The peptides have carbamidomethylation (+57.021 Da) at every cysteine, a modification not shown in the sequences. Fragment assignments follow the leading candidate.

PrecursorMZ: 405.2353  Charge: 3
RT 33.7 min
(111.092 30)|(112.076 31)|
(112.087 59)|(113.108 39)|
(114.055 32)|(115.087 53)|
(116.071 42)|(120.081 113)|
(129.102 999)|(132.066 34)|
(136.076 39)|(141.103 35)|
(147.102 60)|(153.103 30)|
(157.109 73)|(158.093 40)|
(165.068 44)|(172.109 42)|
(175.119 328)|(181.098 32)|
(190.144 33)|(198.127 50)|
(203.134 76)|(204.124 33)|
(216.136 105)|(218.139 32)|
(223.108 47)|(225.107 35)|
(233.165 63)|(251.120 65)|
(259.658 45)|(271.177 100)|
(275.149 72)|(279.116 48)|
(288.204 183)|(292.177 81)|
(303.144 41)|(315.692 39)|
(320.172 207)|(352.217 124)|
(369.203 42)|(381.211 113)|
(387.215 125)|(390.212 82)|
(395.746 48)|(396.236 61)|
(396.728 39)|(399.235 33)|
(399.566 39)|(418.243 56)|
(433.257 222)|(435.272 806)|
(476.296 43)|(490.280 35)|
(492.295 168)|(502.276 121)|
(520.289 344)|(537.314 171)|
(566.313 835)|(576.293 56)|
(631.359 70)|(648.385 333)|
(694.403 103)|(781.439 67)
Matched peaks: 112.087 immonium R-NH3; 120.081 immonium F; 136.076 immonium Y; 157.109 y1-H2O; 158.093 y1-NH3; 175.119 y1; 216.136 int SK; 218.139 y3²⁺; 251.120 int MF-CO; 271.177 y2-NH3; 275.149 y4-NH3²⁺; 279.116 int MF; 288.204 y2; 292.177 a2; 303.144 b2-NH3; 315.692 b5-H2O²⁺; 320.172 b2; 381.211 b6-H2O²⁺; 390.212 b6²⁺; 399.235 prec-H2O³⁺; 399.566 prec-H2O³⁺ 13C; 418.243 y3-NH3; 433.257 b3; 435.272 y3; 492.295 a4; 502.276 b4-H2O; 520.289 b4; 566.313 y4; 631.359 b5-NH3; 648.385 b5; 694.403 y5; 781.439 y6
Sequences that fit: {"RYISKMFLR": 0.99}
Modified residues: none | Formula: C56H92N16O12S | Precursor error: +3.2 ppm | Intensity explained: 66% | Backbone bonds with an ion: 7 of 8 | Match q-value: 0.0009

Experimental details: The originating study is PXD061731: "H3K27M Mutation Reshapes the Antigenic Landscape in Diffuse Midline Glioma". Sampled organism(s): Homo sapiens. Experimental condition: strain: BT245; material: cells; genotype: H3K27M mutant (parental); health: diffuse midline glioma, H3K27-altered; treatment: untreated; medium: tumour stem medium; extract: HLA class I immunoprecipitation (W6/32). Measurement was carried out with no protease digestion. Measured on Orbitrap Exploris 480 (HCD).